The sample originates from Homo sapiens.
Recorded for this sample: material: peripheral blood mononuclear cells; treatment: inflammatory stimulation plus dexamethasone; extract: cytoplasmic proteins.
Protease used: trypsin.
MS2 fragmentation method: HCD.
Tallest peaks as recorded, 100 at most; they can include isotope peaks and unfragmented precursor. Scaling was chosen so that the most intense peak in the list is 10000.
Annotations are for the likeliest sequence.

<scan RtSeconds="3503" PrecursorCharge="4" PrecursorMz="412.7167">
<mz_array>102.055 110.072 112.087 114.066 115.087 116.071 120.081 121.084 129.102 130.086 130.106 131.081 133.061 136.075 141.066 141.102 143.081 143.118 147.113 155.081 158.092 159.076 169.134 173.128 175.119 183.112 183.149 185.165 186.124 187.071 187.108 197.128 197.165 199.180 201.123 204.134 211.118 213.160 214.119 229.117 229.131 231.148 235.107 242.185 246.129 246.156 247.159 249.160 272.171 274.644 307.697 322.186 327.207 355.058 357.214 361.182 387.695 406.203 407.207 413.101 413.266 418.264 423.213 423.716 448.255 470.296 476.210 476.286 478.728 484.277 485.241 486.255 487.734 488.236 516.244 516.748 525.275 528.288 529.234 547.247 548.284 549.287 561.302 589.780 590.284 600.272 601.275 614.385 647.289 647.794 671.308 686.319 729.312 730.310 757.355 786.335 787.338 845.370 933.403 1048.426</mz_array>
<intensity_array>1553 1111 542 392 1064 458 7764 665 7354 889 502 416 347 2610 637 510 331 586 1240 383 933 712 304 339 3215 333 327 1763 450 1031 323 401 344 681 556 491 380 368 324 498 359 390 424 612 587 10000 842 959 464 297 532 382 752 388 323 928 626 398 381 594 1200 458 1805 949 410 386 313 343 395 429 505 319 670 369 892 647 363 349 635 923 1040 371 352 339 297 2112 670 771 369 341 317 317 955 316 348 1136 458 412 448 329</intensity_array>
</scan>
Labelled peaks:
102.06 imm. E
112.09 imm. R-NH3
120.08 imm. F
121.08 imm. F 13C
158.09 y1-NH3
169.13 b3-H2O(2+)
175.12 y1
229.13 y2-NH3
242.19 b2
246.16 y2
247.16 y2 13C
357.21 int(KID)
361.18 y3
387.70 y7(2+)
423.21 y8(2+)
423.72 y8(2+) 13C
470.30 b4
476.21 y4
478.73 y9-H2O(2+)
487.73 y9(2+)
488.24 y9(2+) 13C
516.24 y10(2+)
516.75 y10(2+) 13C
529.23 y5-H2O
547.25 y5
589.78 y11(2+)
590.28 y11(2+) 13C
647.29 y12(2+)
647.79 y12(2+) 13C
686.32 y6-NH3
757.36 y7-NH3
Suggested sequence: LKIDFGEAARADDAR
Posterior probability: 99%
Mods: none
Calculated mass: 1646.8376 Da
Precursor error: +0.0 ppm
Intensity explained: 44%
From protein: Guanine nucleotide-binding protein G(i) subunit alpha-3 (GNAI3, P08754)
Protein positions: 91-105
Protein's organism: Homo sapiens
Measured neutral mass: 1646.838 Da
Order taken from the database: L1-K2, A9-R10